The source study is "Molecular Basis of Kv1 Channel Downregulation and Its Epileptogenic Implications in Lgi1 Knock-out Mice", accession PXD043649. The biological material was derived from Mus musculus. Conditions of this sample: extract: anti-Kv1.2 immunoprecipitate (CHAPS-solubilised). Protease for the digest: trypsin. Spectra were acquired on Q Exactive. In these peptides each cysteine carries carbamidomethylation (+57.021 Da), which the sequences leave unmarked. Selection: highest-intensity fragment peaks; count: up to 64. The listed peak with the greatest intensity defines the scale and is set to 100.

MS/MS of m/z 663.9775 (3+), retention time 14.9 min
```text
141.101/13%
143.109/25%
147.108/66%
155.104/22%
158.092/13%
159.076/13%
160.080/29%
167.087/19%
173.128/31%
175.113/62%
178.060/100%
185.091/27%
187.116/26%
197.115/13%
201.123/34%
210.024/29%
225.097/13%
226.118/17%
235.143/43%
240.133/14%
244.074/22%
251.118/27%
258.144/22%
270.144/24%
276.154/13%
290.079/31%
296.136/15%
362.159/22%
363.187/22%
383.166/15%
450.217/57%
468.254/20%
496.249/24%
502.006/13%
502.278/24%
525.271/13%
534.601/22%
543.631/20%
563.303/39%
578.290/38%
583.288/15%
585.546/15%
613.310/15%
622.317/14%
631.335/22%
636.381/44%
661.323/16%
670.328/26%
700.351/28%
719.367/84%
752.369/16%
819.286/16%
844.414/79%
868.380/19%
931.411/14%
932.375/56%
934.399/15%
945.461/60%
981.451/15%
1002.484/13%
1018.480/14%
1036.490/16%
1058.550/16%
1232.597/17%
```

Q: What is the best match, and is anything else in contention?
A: LSSAHSM[Oxidation]SDLTGSHLSSEK
Reliability: 99%
Could also be: nothing close

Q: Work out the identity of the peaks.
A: 173.128 is a(2) | 201.123 is b(2) | 258.144 is y(2)-H2O | 270.144 is b(3)-H2O | 276.154 is y(2) | 296.136 is int(SAH) | 363.187 is y(3) | 383.166 is int(SSAH) | 450.217 is y(4) | 468.254 is a(5) | 496.249 is b(5) | 563.303 is y(5) | 578.290 is y(11)-H2O^2 | 583.288 is b(6) | 844.414 is y(8) | 868.380 is b(9)-CH4SO | 932.375 is b(9) | 945.461 is y(9) | 1058.550 is y(10)

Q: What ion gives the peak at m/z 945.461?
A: The peak at m/z 945.461 comes from y(9), that is, the last 9 residues (TGSHLSSEK), charge 1+.